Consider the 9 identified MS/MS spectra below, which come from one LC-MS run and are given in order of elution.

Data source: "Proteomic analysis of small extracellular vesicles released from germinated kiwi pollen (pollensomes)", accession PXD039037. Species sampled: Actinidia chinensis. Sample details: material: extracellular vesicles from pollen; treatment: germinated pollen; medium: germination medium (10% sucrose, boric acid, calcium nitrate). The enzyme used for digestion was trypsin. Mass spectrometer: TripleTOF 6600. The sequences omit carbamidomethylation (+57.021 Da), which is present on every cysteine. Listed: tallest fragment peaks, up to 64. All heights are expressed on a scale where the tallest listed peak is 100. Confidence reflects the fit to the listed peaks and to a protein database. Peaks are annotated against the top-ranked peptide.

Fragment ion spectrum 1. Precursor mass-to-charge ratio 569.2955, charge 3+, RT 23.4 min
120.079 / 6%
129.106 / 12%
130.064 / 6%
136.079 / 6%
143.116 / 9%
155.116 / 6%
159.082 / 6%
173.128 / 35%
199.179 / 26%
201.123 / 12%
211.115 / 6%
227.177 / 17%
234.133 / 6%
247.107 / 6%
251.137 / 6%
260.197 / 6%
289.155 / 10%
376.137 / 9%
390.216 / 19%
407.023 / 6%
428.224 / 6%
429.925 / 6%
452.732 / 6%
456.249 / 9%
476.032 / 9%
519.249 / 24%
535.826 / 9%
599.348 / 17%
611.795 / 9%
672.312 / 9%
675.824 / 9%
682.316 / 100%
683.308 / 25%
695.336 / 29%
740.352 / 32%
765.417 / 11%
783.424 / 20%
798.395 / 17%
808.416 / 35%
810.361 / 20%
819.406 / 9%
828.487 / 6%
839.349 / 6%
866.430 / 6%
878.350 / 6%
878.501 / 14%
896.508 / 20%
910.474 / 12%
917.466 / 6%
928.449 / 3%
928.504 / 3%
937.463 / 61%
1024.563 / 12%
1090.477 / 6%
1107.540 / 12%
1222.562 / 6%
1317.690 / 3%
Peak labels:
136.079  imm. Y
173.128  internal SL-CO
199.179  a2+
201.123  internal SL
227.177  b2+
390.216  y3+
519.249  y4+
599.348  b5+
611.795  y10++
675.824  y11++
682.316  y5+
740.352  y12++
765.417  b7-H2O+
783.424  b7+
810.361  y6+
878.501  b8-H2O+
896.508  b8+
1024.563  b9+
1107.540  y9+
1222.562  y10+
Candidate: LLEKDPSLQYETNR
Assignment confidence: very high, 99%
Share of listed intensity explained: 52%
Neutral mass: 1704.865 Da

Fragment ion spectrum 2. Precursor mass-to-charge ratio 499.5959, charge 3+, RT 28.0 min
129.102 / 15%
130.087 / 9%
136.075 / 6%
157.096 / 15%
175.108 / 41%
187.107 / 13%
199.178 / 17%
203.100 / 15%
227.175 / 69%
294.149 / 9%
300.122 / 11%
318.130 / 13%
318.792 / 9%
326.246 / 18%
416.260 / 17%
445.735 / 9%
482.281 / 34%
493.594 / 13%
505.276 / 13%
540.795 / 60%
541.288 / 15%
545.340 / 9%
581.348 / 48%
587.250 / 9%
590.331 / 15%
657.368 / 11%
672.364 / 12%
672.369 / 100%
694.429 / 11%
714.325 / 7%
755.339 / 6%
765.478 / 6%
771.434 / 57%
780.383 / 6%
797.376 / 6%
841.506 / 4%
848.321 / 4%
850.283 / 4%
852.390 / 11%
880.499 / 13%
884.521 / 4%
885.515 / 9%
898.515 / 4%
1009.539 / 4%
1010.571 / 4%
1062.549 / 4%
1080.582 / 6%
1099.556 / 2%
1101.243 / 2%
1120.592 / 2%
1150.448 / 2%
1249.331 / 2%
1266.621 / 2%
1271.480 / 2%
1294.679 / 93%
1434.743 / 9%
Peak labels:
175.108  a2+
203.100  b2+
300.122  b3-H2O+
318.130  b3+
482.281  y4+
493.594  parent-H2O+++
505.276  y9++
540.795  y10++
581.348  y5+
590.331  y11++
694.429  y6+
765.478  y7+
880.499  y8+
1009.539  y9+
1062.549  y10-H2O+
1080.582  y10+
1294.679  y12+
Candidate: TTDVAEDAIVHAVR
Assignment confidence: very high, 99%
Share of listed intensity explained: 44%
Neutral mass: 1495.766 Da

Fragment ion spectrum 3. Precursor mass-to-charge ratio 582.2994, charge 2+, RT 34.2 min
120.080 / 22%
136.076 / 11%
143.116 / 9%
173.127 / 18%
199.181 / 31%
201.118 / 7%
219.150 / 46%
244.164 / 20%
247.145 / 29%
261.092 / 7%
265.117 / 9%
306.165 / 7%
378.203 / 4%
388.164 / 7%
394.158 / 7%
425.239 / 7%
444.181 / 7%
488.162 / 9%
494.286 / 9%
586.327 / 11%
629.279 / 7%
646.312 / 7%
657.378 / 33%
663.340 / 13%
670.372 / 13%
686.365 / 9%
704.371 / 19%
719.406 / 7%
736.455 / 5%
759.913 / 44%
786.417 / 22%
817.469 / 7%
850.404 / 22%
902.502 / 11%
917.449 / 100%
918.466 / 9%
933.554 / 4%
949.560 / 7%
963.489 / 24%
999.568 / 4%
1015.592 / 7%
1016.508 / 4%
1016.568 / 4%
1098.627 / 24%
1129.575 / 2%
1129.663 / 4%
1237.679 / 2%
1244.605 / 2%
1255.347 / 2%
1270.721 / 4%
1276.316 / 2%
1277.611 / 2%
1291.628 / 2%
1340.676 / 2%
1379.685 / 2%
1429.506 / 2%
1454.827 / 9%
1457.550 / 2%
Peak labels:
120.080  imm. F
219.150  a2+
244.164  y2+
247.145  b2+
586.327  y5+
657.378  y6+
786.417  y7+
917.449  y8+
1016.508  y9+
Candidate: FVMEAGWVPK
Assignment confidence: very high, 99%
Share of listed intensity explained: 40%
Neutral mass: 1162.584 Da

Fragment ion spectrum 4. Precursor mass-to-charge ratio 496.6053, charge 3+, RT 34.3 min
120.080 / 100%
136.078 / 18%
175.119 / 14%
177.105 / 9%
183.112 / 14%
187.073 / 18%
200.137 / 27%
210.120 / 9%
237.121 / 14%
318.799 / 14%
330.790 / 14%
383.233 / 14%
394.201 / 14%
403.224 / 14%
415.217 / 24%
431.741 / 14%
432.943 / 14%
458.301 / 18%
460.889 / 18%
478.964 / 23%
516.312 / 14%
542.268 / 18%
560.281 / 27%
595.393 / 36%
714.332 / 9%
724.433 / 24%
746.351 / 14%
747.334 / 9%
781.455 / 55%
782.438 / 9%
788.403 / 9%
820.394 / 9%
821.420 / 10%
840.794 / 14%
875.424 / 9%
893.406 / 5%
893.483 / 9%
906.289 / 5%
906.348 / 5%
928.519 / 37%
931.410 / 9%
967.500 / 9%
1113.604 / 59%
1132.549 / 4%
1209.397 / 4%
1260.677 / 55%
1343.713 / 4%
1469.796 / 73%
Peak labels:
120.080  imm. F
200.137  a2+
210.120  b2-H2O+
383.233  y3+
542.268  b5-H2O+
560.281  b5+
595.393  y5+
724.433  y6+
746.351  b7-H2O+
747.334  b7-NH3+
781.455  y7+
893.406  b8+
928.519  y8+
1113.604  y10+
1260.677  y11+
Candidate: QVFGQFGELVHVK
Assignment confidence: very high, 99%
Share of listed intensity explained: 52%
Neutral mass: 1486.794 Da

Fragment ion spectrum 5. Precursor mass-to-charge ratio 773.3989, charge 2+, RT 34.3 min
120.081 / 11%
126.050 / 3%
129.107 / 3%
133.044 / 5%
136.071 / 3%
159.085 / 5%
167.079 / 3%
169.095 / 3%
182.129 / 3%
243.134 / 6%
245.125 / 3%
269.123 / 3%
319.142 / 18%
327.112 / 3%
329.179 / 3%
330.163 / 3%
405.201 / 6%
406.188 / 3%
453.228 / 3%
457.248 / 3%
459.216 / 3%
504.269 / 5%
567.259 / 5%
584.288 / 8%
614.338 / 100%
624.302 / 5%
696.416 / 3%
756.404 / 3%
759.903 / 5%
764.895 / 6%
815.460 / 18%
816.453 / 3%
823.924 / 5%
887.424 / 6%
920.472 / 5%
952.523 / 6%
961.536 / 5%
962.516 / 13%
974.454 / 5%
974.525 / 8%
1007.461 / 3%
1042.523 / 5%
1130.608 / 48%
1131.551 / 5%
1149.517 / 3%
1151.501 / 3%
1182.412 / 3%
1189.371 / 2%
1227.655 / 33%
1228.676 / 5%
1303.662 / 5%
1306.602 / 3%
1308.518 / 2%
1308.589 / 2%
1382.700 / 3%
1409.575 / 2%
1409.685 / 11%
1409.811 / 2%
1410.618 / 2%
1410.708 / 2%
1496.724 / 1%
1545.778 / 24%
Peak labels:
120.081  imm. F
269.123  internal GNP
319.142  b3+
405.201  y3+
504.269  y4+
567.259  b6-NH3+
584.288  b6+
614.338  y11++
764.895  parent-NH3++
815.460  y7+
962.516  y8+
1042.523  b10+
1130.608  y10+
1227.655  y11+
Candidate: FGNPPAFPTIVEEK
Assignment confidence: high, 90%
Share of listed intensity explained: 58%
Neutral mass: 1544.783 Da

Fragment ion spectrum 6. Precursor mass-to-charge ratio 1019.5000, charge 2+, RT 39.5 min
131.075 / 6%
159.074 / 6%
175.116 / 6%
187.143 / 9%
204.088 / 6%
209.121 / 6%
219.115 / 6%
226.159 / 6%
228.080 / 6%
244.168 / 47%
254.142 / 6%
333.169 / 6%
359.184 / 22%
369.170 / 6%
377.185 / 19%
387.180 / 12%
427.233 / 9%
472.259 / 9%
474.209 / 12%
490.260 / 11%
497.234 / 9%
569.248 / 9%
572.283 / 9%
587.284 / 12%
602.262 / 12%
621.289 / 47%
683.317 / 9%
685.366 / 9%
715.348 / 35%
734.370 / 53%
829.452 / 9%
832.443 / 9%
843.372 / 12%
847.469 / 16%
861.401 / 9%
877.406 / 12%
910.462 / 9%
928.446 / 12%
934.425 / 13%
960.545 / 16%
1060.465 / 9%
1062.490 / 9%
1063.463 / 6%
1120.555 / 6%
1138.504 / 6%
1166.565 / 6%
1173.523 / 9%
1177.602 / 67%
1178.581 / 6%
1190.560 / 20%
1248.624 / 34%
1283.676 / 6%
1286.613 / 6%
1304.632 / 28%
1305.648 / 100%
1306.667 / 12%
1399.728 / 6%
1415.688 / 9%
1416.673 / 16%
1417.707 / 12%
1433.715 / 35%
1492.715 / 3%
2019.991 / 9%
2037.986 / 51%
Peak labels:
219.115  b2+
244.168  y2+
377.185  b4+
472.259  b5-H2O+
490.260  b5+
587.284  b6-H2O+
621.289  y5+
715.348  b7-H2O+
734.370  y6+
829.452  y7-H2O+
847.469  y7+
861.401  b9+
910.462  y17++
960.545  y8+
1060.465  b11-H2O+
1120.555  y9+
1173.523  b12-H2O+
1177.602  y10+
1248.624  y11+
1286.613  b13-H2O+
1304.632  b13+
1305.648  y12+
1399.728  b14-H2O+
1415.688  y13-H2O+
1416.673  y13-NH3+
1417.707  b14+
1433.715  y13+
2037.986  parent+
Candidate: FAGTLDQGAGCLIIFDDPK
Assignment confidence: very high, 99%
Share of listed intensity explained: 67%
Neutral mass: 2036.985 Da

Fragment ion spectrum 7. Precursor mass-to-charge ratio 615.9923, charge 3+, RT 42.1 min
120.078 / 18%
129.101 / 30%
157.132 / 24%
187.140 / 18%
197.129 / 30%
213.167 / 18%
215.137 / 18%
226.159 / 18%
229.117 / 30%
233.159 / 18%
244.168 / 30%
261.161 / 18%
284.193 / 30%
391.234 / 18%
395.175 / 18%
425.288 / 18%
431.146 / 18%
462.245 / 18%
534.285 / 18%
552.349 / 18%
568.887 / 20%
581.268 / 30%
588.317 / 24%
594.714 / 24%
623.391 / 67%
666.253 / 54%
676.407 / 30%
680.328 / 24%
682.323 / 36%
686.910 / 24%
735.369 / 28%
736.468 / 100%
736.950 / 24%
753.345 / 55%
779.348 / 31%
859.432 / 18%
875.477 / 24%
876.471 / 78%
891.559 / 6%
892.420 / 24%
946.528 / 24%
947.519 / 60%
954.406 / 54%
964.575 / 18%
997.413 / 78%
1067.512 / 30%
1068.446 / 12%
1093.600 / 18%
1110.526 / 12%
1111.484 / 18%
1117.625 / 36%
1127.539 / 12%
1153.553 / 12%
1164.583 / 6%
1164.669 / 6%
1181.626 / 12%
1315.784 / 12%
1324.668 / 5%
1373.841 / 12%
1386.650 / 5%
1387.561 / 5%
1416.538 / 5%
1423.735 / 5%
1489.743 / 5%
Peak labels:
120.078  imm. F
129.101  y1-H2O+
226.159  b2+
244.168  y2+
391.234  y3+
425.288  b9++
552.349  b6+
623.391  b7+
736.468  b8+
753.345  y6+
859.432  y16++
964.575  b10+
997.413  y8+
1164.669  b12+
1324.668  b13+
1489.743  y13-NH3+
Candidate: KPGGIVALLDEACMFPK
Assignment confidence: very high, 99%
Share of listed intensity explained: 31%
Neutral mass: 1844.955 Da

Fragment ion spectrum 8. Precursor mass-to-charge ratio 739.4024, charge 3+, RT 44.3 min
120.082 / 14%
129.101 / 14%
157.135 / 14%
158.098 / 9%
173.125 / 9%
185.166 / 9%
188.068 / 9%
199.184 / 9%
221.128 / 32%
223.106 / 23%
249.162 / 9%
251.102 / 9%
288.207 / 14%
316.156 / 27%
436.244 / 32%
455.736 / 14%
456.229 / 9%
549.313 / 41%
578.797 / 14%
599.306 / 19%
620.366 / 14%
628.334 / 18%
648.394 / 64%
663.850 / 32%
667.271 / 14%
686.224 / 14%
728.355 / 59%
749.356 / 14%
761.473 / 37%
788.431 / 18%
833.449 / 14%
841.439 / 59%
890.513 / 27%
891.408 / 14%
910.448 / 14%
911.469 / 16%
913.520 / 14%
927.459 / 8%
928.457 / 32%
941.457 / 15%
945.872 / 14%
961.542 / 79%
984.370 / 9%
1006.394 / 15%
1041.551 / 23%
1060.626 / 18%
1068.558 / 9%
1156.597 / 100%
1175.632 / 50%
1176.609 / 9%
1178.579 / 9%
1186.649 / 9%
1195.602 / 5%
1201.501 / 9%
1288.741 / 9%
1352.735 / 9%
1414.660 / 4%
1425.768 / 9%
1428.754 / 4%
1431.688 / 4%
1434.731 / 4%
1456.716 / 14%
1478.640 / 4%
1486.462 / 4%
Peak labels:
129.101  y1-H2O+
436.244  y4+
455.736  b8-H2O++
456.229  b8-NH3++
578.797  b10++
599.306  b5+
628.334  b11++
648.394  y6+
663.850  b12++
728.355  b6+
761.473  y7+
841.439  b7+
890.513  y8+
910.448  b8-H2O+
928.457  b8+
961.542  y9+
1041.551  b9+
1060.626  y10+
1156.597  b10+
1175.632  y11+
1288.741  y12+
Candidate: RIEAEELSLDVAELVITSTK
Assignment confidence: very high, 99%
Share of listed intensity explained: 58%
Neutral mass: 2215.185 Da

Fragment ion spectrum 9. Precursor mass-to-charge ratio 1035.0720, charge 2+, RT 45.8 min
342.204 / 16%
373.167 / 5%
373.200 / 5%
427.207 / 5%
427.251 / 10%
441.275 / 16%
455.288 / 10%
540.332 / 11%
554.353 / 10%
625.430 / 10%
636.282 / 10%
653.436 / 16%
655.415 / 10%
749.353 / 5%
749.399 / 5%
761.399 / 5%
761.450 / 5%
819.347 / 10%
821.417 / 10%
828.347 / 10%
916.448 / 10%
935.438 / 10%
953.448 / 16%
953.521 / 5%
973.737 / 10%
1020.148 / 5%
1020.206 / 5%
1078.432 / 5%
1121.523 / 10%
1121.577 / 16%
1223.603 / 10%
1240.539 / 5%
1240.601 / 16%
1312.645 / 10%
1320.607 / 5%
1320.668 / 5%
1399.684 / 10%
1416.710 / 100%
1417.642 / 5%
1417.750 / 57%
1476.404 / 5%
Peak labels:
342.204  internal LLD
427.251  internal LDVV
455.288  b4+
554.353  b5+
625.430  a6+
653.436  b6+
749.399  y13-H2O++
821.417  y7+
1121.523  y9+
1399.684  y12-NH3+
1416.710  y12+
Candidate: LLLDVVPVVWNDTSVLMR
Assignment confidence: high, 90%
Share of listed intensity explained: 41%
Neutral mass: 2068.129 Da